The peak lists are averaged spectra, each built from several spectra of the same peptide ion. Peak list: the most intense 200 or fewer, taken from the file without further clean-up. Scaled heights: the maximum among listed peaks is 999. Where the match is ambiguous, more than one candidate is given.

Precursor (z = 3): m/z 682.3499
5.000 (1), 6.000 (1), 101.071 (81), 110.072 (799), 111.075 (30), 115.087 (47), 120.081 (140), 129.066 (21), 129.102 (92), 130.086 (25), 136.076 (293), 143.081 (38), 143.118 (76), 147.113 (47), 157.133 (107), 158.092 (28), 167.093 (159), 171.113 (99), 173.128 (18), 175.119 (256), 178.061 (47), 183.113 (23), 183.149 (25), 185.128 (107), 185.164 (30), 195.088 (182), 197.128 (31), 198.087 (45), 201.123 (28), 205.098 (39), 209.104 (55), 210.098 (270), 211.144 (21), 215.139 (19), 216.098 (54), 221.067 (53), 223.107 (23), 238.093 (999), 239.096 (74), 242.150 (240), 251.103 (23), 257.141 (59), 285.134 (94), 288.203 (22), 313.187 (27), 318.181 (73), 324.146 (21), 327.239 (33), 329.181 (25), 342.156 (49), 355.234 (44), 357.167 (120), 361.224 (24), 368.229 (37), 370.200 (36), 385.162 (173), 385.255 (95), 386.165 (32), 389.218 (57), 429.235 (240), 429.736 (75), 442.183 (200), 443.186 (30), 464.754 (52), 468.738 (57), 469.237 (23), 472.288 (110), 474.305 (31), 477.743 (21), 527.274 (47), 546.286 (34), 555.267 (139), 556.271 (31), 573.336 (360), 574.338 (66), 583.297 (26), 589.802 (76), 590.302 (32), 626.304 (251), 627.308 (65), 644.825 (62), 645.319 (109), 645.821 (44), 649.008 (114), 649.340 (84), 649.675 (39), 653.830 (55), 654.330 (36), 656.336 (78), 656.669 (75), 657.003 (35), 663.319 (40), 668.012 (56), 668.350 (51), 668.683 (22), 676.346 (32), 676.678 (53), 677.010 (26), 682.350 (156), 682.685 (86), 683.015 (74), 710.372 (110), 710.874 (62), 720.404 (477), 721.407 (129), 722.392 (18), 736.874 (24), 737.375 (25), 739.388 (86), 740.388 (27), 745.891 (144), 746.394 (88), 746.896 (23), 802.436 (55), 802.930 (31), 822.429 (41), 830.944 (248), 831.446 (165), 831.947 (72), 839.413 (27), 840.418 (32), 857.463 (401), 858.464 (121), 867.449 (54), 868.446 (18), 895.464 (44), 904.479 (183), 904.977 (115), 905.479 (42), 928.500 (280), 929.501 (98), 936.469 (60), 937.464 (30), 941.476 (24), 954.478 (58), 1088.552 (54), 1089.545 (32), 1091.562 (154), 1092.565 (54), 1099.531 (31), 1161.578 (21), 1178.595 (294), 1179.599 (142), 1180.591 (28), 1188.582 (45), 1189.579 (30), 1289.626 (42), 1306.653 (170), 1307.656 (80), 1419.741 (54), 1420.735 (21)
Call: (carb)-GHFGLALQSYAHFTSPIR - 0.99
PTMs: carbamylation on the N-terminus
Chemical formula: C94H137N27O25
Calculated mass: 2044.0279 Da
Explained intensity: 89%
Organism: Escherichia coli
Order not fixed by the main ion series: none
Peak identities: 101.071 immonium Q, 110.072 immonium H, 111.075 immonium H isotope, 120.081 immonium F, 136.076 immonium Y, 143.118 int. GL-CO, 157.133 int. LA-CO, 158.092 y1-NH3, 171.113 int. GL, 175.119 y1, 183.149 int. PI-CO, 185.128 int. LA, 198.087 int. QS-H2O, 205.098 int. FG, 209.104 int. AH, 210.098 a2, 211.144 int. PI, 216.098 int. QS, 223.107 int. SY-CO, 238.093 b2, 239.096 b2 isotope, 242.150 int. LQ, 251.103 int. SY, 257.141 int. HF-CO, 285.134 int. HF, 288.203 y2, 313.187 int. ALQ, 318.181 int. FGL, 329.181 int. LQS, 342.156 int. HFG, 355.234 int. GLAL, 357.167 a3, 368.229 y3-NH3, 370.200 b7²⁺, 385.162 b3, 385.255 y3, 386.165 b3 isotope, 389.218 int. FGLA, 429.235 y7²⁺, 429.736 y7²⁺ isotope, 442.183 b4, 443.186 b4 isotope, 464.754 y8²⁺, 468.738 b9-H2O²⁺, 469.237 b9-H2O²⁺ isotope, 472.288 y4, 477.743 b9²⁺, 527.274 a5, 546.286 y9²⁺, 555.267 b5, 556.271 b5 isotope, 573.336 y5, 574.338 y5 isotope, 589.802 y10²⁺, 590.302 y10²⁺ isotope, 626.304 b6, 627.308 b6 isotope, 644.825 y11-H2O²⁺, 645.319 y11-NH3²⁺, 645.821 y11-NH3²⁺ isotope, 649.008 y17³⁺, 649.340 y17³⁺ isotope, 649.675 y17³⁺ 2nd isotope, 653.830 y11²⁺, 654.330 y11²⁺ isotope, 663.319 b12²⁺, 676.346 parent-H2O³⁺, 676.678 parent-NH3³⁺, 677.010 parent-NH3³⁺ isotope, 682.350 parent³⁺, 682.685 parent³⁺ isotope, 683.015 parent³⁺ 2nd isotope, 710.372 y12²⁺, 710.874 y12²⁺ isotope, 720.404 y6, 721.407 y6 isotope, 737.375 y13-NH3²⁺, 739.388 b7, 740.388 b7 isotope, 745.891 y13²⁺, 746.394 y13²⁺ isotope, 746.896 y13²⁺ 2nd isotope, 802.436 y14²⁺, 802.930 y14²⁺ isotope, 822.429 y15-NH3²⁺, 830.944 y15²⁺, 831.446 y15²⁺ isotope, 831.947 y15²⁺ 2nd isotope, 857.463 y7, 858.464 y7 isotope, 867.449 b8, 868.446 b8 isotope, 904.479 y16²⁺, 904.977 y16²⁺ isotope, 905.479 y16²⁺ 2nd isotope, 928.500 y8, 929.501 y8 isotope, 936.469 b9-H2O, 937.464 b9-H2O isotope, 954.478 b9, 1091.562 y9, 1092.565 y9 isotope, 1099.531 b10-H2O, 1161.578 y10-NH3, 1178.595 y10, 1179.599 y10 isotope, 1180.591 y10 2nd isotope, 1188.582 b11, 1189.579 b11 isotope, 1289.626 y11-NH3, 1306.653 y11, 1307.656 y11 isotope, 1419.741 y12, 1420.735 y12 isotope

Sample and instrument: The sample derives from Escherichia coli. Fragmentation technique: HCD.